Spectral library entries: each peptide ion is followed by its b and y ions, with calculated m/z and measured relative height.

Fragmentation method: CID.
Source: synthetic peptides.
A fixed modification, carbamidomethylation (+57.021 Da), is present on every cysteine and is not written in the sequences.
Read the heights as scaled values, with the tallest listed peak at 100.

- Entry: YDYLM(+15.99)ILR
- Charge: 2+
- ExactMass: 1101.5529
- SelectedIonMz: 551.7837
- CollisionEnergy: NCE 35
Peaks
175.119|10.0% y1
279.098|41.0% b2
288.203|18.0% y2
401.287|30.0% y3
412.739|46.0% y6++
442.161|36.0% b3
470.252|2.0% y7++
661.407|53.0% y5
702.280|14.0% b5
815.364|11.0% b6
824.470|100.0% y6
928.448|16.0% b7
939.497|13.0% y7

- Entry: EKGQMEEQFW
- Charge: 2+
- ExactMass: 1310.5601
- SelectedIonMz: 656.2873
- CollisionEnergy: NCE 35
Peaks
205.097|29.0% y1
258.145|4.0% b2
287.636|2.0% b5++
315.166|4.0% b3
352.166|39.0% y2
443.225|8.0% b4
480.224|19.0% y3
480.708|11.0% b8++
554.242|100.0% b9++
574.265|30.0% b5
591.766|20.0% y9++
609.267|31.0% y4
703.308|17.0% b6
738.309|18.0% y5
832.351|16.0% b7
869.350|14.0% y6
960.409|26.0% b8
997.408|2.0% y7
1054.430|13.0% y8
1107.478|73.0% b9
1182.525|4.0% y9

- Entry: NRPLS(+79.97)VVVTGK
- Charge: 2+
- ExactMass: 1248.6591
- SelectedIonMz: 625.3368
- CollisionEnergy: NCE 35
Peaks
204.134|7.0% y2
252.163|7.0% y5++
271.151|33.0% b2
305.182|29.0% y3
368.204|5.0% b3
374.181|1.0% b6++
385.196|7.0% y7++
404.250|24.0% y4
481.288|12.0% b4
490.265|6.0% y9++
503.319|30.0% y5
552.284|24.0% b10++
568.315|100.0% y10++
602.387|32.0% y6
648.286|4.0% b5
747.355|4.0% b6
769.386|10.0% y7
846.423|19.0% b7
882.470|9.0% y8
945.492|20.0% b8
979.522|36.0% y9
1046.539|10.0% b9
1103.561|24.0% b10

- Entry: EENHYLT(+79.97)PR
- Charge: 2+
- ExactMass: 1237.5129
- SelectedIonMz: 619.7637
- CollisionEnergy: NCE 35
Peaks
175.119|2.0% y1
255.601|2.0% b4++
272.172|100.0% y2
283.639|11.0% y4++
337.132|3.0% b5++
433.700|8.0% y6++
453.186|10.0% y3
484.181|1.0% b7++
490.721|9.0% y7++
510.194|4.0% b4
555.242|8.0% y8++
566.270|7.0% y4
673.258|5.0% b5
729.333|9.0% y5
786.342|8.0% b6
866.392|2.0% y6
967.356|3.0% b7